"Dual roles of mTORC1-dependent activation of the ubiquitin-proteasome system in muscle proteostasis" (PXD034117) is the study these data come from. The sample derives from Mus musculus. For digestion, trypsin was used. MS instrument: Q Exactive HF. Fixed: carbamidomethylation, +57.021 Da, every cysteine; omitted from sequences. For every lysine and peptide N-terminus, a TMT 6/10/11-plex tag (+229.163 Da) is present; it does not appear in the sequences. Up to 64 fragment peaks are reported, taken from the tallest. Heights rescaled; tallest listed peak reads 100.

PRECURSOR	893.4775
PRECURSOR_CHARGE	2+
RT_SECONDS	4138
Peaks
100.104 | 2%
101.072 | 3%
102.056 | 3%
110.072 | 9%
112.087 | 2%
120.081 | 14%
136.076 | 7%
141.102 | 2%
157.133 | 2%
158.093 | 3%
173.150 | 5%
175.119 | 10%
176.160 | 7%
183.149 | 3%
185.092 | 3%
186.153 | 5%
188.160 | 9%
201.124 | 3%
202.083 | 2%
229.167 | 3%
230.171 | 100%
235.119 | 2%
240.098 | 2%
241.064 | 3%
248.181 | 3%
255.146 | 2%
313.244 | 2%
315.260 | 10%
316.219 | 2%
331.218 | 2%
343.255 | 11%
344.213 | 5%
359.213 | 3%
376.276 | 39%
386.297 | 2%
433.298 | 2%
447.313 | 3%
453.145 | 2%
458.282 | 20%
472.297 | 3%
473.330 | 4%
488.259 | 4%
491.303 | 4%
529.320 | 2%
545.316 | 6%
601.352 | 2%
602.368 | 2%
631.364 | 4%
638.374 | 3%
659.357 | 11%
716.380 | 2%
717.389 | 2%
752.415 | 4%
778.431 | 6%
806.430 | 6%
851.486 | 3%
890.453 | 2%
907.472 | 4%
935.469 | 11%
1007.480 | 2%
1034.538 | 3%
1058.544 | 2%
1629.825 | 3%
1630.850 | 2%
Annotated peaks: 102.06 imm E, 120.08 imm F, 230.17 cleaved tag, 315.26 a1+, 343.26 b1+, 376.28 y1+, 458.28 b2+, 491.30 y2+, 545.32 b3+, 631.36 a4+, 638.37 y3+, 659.36 b4+, 752.42 y4+, 778.43 a5+, 806.43 b5+, 851.49 y5+, 907.47 a6+, 935.47 b6+, 1034.54 b7+
Plausible peptides:
1. LDSNFEVNFDK: 0.99
Mods: only the fixed ones; Molecular formula: C75[13C]8H126N16[15N]2O25; Calculated monoisotopic mass: 1784.9351 Da; Precursor mass error: +3.0 ppm; Source protein: Intermembrane lipid transfer protein VPS13C (Vps13c, Q8BX70); Species: Mus musculus; Precursor neutral mass: 1784.940 Da; Order not fixed by the main ion series: none